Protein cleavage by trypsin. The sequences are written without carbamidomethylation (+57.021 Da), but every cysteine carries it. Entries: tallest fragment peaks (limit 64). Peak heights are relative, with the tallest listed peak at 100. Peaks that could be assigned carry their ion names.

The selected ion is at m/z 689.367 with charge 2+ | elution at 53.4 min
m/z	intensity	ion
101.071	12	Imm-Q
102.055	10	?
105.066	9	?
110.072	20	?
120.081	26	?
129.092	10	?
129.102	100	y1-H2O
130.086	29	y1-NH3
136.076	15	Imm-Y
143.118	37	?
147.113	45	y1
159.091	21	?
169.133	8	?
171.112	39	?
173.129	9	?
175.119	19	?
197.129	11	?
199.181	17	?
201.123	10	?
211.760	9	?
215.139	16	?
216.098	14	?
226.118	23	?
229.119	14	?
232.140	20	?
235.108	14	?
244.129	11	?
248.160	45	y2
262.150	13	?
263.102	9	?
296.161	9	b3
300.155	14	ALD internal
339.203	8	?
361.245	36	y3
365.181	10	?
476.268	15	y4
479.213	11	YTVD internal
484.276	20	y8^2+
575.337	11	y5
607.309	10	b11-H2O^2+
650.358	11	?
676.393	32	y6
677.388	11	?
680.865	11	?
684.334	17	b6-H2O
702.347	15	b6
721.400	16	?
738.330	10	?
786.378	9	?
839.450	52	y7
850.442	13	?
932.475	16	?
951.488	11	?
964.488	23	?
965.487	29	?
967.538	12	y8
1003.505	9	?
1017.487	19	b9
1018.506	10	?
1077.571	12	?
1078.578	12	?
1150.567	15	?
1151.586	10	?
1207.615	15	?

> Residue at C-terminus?
K, that is, lysine.

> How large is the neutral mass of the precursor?
Neutral mass: 1376.719 Da; formula: (m/z − 1.00728) × 2.

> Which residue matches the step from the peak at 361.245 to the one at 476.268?
The match is aspartate (D): gap 115.023, residue mass 115.027.

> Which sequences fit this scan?
[Gln->pyro-Glu]-QALDKYTVDLTK (prob. 99%)

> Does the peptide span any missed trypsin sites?
Missed cleavages: 1; C-terminal to K5.

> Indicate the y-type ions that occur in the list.
y1, y2, y3, y4, y5, y6, y7 and y8.

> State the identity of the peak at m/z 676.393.
m/z 676.393 = y6; the last 6 residues (TVDLTK), charge 1+.